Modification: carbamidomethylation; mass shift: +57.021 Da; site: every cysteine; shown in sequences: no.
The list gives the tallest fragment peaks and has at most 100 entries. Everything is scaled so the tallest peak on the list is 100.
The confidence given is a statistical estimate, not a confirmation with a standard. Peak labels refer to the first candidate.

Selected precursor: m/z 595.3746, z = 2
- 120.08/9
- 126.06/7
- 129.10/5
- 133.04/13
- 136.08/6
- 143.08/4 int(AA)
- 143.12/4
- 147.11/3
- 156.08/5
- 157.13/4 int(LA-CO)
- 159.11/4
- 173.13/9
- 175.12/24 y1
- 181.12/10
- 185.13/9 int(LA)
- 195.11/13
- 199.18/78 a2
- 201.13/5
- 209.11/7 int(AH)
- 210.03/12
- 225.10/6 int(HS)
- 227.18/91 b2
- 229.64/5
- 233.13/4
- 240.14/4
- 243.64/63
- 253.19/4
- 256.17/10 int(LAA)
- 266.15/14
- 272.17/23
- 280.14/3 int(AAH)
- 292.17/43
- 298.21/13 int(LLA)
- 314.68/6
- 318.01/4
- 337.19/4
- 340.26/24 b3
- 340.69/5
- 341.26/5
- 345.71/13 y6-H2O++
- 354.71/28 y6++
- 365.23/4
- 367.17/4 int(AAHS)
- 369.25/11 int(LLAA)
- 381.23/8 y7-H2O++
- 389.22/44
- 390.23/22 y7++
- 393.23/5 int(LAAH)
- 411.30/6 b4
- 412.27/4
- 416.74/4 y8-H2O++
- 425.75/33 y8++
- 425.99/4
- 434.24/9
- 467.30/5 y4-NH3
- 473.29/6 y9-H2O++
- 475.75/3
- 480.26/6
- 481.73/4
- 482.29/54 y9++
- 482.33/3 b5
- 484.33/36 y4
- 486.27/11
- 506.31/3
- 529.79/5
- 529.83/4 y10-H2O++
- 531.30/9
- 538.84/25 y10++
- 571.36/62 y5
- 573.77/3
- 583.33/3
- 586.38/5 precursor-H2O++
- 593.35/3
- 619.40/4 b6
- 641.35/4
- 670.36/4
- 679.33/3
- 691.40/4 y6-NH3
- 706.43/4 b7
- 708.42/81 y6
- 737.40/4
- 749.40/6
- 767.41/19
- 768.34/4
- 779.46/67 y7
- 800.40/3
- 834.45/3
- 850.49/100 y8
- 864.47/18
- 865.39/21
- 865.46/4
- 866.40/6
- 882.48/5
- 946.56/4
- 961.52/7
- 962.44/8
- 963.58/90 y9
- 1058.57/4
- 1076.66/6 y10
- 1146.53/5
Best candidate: ILLAAHSPVLR (confidence 99%)
Modifications: none
Elemental formula: C55H96N16O13
Matched intensity: 64%
Bond coverage: 8 of 10
From protein: TD and POZ domain-containing protein 5-like (LOC113494595, A0A7E5VKI1)
Position in protein: 209-219
Neutral mass: 1188.735 Da

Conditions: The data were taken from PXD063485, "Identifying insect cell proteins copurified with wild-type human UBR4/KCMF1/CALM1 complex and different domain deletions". The sample was taken from Trichoplusia ni. Complexes overexpressed in High Five cells, purified by HisTrap and size-exclusion chromatography; in-solution urea denaturation, DTT/IAA, digestion with trypsin, LysC or AspN (semi-specific N-terminal search); Orbitrap Exploris 480. Proteins were subjected to digestion with trypsin. Instrument: Orbitrap Exploris 480 (fragmentation by HCD).